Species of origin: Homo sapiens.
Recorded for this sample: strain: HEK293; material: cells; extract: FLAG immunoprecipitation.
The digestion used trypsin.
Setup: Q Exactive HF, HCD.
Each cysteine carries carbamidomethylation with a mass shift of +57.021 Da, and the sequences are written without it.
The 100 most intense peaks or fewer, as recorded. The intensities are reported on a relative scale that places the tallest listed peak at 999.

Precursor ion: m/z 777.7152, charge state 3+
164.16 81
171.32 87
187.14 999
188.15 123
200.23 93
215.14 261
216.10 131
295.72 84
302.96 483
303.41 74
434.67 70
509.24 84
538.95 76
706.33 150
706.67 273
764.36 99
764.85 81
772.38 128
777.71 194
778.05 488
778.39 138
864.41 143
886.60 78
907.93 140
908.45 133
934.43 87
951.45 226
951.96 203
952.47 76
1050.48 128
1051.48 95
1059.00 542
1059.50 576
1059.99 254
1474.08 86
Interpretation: TISQSSSLKSSSNSNKETSGSSK
Match probability: 60%
Observed mass: 2330.124 Da
Explained peaks: a2 (187.14), y21++ M+1 (1059.50), y21++ (1059.00), parent+++ M+1 (778.05), y21+++ M+1 (706.67), b2 (215.14), y21++ M+2 (1059.99), y19++ (951.45), y19++ M+1 (951.96), parent+++ (777.71), y21+++ (706.33), y17++ (864.41), y18++ (907.93), parent+++ M+2 (778.39), internal-SQ (216.10), y21-NH3++ (1050.48), a2 M+1 (188.15), y15++ (764.36)